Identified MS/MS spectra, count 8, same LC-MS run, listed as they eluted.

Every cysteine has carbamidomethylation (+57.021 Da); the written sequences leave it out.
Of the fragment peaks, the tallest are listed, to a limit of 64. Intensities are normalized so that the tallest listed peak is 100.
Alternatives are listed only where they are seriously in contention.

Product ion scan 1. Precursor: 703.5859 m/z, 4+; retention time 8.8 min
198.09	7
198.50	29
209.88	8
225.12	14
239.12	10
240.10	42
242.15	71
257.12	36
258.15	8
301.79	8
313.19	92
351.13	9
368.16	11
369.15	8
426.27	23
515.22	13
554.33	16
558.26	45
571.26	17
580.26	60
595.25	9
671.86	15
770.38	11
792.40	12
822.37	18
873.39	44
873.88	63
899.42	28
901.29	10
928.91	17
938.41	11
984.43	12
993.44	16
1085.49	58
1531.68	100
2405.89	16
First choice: LQALQQQQQSQSETQGEESNEHKR - 90%
Interpreted peaks:
| m/z | ion |
|---|---|
| 225.12 | b2-NH3 |
| 242.15 | b2 |
| 313.19 | b3 |
| 426.27 | b4 |
| 554.33 | b5 |
| 770.38 | y6 |
| 873.39 | y15^2+ |
| 899.42 | y7 |
| 928.91 | y16-NH3^2+ |
| 1085.49 | y9 |

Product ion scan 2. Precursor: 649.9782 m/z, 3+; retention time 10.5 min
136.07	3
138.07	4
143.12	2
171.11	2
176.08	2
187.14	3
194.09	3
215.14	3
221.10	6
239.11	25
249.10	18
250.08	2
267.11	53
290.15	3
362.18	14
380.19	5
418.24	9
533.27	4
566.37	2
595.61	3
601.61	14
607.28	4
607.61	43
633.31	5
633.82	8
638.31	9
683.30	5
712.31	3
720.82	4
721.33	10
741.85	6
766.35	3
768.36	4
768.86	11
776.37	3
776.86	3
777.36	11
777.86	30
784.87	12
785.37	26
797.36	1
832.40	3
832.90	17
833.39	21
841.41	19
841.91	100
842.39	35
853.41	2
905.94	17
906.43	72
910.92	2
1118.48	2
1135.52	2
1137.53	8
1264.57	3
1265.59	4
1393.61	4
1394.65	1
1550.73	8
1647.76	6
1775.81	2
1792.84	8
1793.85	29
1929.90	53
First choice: HELSSELGYNREDRDK - 99%
Interpreted peaks:
| m/z | ion |
|---|---|
| 239.11 | a2 |
| 249.10 | b2-H2O |
| 267.11 | b2 |
| 362.18 | b3-H2O |
| 380.19 | b3 |
| 418.24 | y3 |
| 533.27 | y4 |
| 633.31 | y10^2+ |
| 683.30 | b6 |
| 784.87 | y13^2+ |
| 832.40 | y14-H2O^2+ |
| 832.90 | y14-NH3^2+ |
| 841.41 | y14^2+ |
| 853.41 | b8 |
| 905.94 | y15^2+ |
| 1135.52 | y9-NH3 |
| 1550.73 | y13-H2O |
| 1792.84 | y15-H2O |
| 1793.85 | y15-NH3 |

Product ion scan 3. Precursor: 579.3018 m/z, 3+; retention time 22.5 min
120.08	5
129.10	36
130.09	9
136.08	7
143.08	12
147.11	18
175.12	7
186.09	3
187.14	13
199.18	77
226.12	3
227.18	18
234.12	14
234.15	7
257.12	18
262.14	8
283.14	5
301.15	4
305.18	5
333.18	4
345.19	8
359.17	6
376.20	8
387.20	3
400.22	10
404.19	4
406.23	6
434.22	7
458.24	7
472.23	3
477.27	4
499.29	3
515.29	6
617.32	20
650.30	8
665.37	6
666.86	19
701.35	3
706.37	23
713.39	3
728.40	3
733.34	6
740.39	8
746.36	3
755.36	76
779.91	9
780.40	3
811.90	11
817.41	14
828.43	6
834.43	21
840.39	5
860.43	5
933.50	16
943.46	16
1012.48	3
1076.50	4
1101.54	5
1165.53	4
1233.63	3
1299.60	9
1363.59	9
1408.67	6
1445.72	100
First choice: IITSRPVTAM[+15.9949]SETADK - 99%
Interpreted peaks:
| m/z | ion |
|---|---|
| 129.10 | y1-H2O |
| 130.09 | y1-NH3 |
| 147.11 | y1 |
| 199.18 | a2 |
| 227.18 | b2 |
| 262.14 | y2 |
| 333.18 | y3 |
| 345.19 | internal-TSR |
| 434.22 | y4 |
| 650.30 | y6 |
| 746.36 | y14-H2O^2+ |
| 755.36 | y14^2+ |
| 779.91 | y15-CH4SO^2+ |
| 811.90 | y15^2+ |
| 1101.54 | y11-CH4SO |
| 1165.53 | y11 |
| 1408.67 | y13 |
| 1445.72 | y14-CH4SO |

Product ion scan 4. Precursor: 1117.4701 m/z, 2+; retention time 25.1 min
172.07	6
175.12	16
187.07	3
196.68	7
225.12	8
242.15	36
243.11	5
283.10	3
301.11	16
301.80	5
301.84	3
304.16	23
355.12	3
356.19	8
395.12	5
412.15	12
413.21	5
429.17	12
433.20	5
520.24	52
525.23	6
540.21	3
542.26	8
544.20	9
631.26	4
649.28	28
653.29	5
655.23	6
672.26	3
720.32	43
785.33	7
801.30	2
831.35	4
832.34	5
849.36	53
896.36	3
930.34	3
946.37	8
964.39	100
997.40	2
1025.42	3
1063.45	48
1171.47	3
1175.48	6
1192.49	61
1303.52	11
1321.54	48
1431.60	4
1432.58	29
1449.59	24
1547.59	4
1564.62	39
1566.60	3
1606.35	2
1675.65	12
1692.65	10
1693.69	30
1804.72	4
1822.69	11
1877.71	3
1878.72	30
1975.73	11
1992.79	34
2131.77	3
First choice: IQNGEQDQEEVDEAESEER - 99%
Interpreted peaks:
| m/z | ion |
|---|---|
| 175.12 | y1 |
| 187.07 | internal-GE |
| 225.12 | b2-NH3 |
| 242.15 | b2 |
| 243.11 | internal-QN |
| 283.10 | internal-NGE-H2O |
| 301.11 | internal-NGE |
| 304.16 | y2 |
| 356.19 | b3 |
| 413.21 | b4 |
| 429.17 | internal-QNGE |
| 433.20 | y3 |
| 520.24 | y4 |
| 525.23 | b5-NH3 |
| 542.26 | b5 |
| 631.26 | y5-H2O |
| 649.28 | y5 |
| 653.29 | b6-NH3 |
| 720.32 | y6 |
| 831.35 | y7-H2O |
| 849.36 | y7 |
| 946.37 | y8-H2O |
| 964.39 | y8 |
| 1025.42 | b9-NH3 |
| 1063.45 | y9 |
| 1175.48 | y10-NH3 |
| 1192.49 | y10 |
| 1303.52 | y11-H2O |
| 1321.54 | y11 |
| 1449.59 | y12 |
| 1547.59 | y13-NH3 |
| 1564.62 | y13 |
| 1675.65 | y14-NH3 |
| 1992.79 | y17 |

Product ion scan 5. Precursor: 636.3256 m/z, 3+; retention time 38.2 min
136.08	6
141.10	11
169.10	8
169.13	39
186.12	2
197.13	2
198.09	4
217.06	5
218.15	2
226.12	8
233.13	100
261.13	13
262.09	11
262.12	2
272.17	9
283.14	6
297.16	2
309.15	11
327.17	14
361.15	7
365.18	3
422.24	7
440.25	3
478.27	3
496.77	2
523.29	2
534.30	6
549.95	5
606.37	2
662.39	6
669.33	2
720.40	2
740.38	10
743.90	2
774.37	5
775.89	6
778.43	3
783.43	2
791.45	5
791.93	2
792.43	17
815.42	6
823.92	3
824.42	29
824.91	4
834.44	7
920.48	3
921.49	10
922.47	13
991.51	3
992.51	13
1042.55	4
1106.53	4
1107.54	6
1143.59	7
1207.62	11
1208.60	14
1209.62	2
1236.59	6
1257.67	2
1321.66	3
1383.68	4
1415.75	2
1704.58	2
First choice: M[+15.9949]LPAGTITDAEANKLM[+15.9949]AK - 99%
Interpreted peaks:
| m/z | ion |
|---|---|
| 197.13 | b2-CH4SO |
| 218.15 | y2 |
| 226.12 | internal-PAG |
| 233.13 | a2 |
| 261.13 | b2 |
| 327.17 | internal-PAGT |
| 365.18 | y3 |
| 422.24 | b5-CH4SO |
| 440.25 | internal-PAGTI |
| 478.27 | y4 |
| 523.29 | b6-CH4SO |
| 606.37 | y5 |
| 720.40 | y6 |
| 791.45 | y7 |
| 791.93 | y16-CH4SO^2+ |
| 815.42 | y16-NH3^2+ |
| 823.92 | y16^2+ |
| 920.48 | y8 |
| 991.51 | y9 |
| 1042.55 | y10-CH4SO |
| 1207.62 | y11 |

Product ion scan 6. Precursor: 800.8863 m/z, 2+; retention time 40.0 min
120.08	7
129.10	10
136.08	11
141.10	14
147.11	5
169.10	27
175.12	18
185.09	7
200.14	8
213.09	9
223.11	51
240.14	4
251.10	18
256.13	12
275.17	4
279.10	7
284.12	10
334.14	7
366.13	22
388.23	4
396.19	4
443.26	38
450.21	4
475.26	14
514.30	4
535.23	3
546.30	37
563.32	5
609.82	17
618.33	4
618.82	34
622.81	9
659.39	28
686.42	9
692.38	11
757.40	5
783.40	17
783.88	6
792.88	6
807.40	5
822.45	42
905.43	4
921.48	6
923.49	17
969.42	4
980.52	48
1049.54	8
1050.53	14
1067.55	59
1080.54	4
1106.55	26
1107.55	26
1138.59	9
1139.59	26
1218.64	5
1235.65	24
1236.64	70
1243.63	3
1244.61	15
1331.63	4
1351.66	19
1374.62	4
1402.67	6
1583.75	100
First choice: QAASHGEIDELFQR - 90%
Interpreted peaks:
| m/z | ion |
|---|---|
| 120.08 | Imm-F |
| 175.12 | y1 |
| 535.23 | b6-NH3 |
| 546.30 | y4-NH3 |
| 692.38 | y5 |
| 807.40 | y6 |
| 1049.54 | y8 |
| 1106.55 | y9 |
| 1107.55 | y9 isotope |
| 1243.63 | y10 |

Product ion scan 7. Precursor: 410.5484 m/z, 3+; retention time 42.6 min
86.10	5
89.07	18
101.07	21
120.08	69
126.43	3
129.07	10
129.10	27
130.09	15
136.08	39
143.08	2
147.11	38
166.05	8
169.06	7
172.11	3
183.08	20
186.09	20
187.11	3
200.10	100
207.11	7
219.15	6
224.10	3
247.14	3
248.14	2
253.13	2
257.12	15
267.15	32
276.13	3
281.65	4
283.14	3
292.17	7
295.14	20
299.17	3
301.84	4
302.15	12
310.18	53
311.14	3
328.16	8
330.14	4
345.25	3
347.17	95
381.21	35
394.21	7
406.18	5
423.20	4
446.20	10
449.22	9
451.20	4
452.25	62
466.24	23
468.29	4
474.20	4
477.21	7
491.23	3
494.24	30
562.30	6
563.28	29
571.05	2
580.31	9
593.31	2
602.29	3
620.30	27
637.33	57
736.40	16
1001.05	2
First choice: AQFFVGQAAYK - 99%
Interpreted peaks:
| m/z | ion |
|---|---|
| 101.07 | Imm-Q |
| 120.08 | Imm-F |
| 129.10 | y1-H2O |
| 130.09 | y1-NH3 |
| 136.08 | Imm-Y |
| 143.08 | internal-AA |
| 147.11 | y1 |
| 172.11 | a2 |
| 183.08 | b2-NH3 |
| 186.09 | internal-GQ |
| 200.10 | b2 |
| 219.15 | internal-FV-CO |
| 247.14 | internal-FV |
| 248.14 | internal-QF-CO |
| 257.12 | internal-GQA |
| 267.15 | internal-FF-CO |
| 276.13 | internal-QF |
| 292.17 | y2-H2O |
| 295.14 | internal-FF |
| 310.18 | y2 |
| 328.16 | internal-GQAA |
| 330.14 | b3-NH3 |
| 347.17 | b3 |
| 381.21 | y3 |
| 394.21 | internal-FFV |
| 423.20 | internal-QFF |
| 452.25 | y4 |
| 466.24 | a4 |
| 477.21 | b4-NH3 |
| 494.24 | b4 |
| 563.28 | y5-NH3 |
| 580.31 | y5 |
| 593.31 | b5 |
| 620.30 | y6-NH3 |
| 637.33 | y6 |
| 736.40 | y7 |

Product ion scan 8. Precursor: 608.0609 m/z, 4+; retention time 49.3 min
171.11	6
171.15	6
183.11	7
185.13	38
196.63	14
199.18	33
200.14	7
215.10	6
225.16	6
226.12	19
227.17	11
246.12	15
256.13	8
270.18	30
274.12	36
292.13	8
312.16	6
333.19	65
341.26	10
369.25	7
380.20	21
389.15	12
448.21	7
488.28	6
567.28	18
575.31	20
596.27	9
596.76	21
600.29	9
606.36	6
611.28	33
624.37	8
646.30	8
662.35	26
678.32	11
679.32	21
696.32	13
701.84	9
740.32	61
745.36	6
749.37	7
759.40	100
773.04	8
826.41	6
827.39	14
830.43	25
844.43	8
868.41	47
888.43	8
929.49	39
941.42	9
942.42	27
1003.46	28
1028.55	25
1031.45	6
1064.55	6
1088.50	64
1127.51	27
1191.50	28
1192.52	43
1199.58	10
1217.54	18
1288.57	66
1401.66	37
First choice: LASSLDKDVVLAEGYKEYDTGR - 99%
Interpreted peaks:
| m/z | ion |
|---|---|
| 185.13 | b2 |
| 333.19 | y3 |
| 448.21 | y4 |
| 611.28 | y5 |
| 740.32 | y6 |
| 830.43 | b8 |
| 868.41 | y7 |
| 929.49 | b9 |
| 1028.55 | b10 |
| 1088.50 | y9 |
| 1217.54 | y10 |
| 1288.57 | y11 |
| 1401.66 | y12 |

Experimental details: The sample was sourced from Sordaria macrospora. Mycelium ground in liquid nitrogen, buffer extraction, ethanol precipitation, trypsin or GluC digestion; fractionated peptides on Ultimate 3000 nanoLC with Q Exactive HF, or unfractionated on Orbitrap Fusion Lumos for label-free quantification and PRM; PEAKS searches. Sample details: strain: R19027 (wild type); genotype: wild type; genome: PRJNA391581; material: mycelium; time: 7 days; medium: BMM liquid medium; method: trypsin digestion, pH 8. Protease used: trypsin.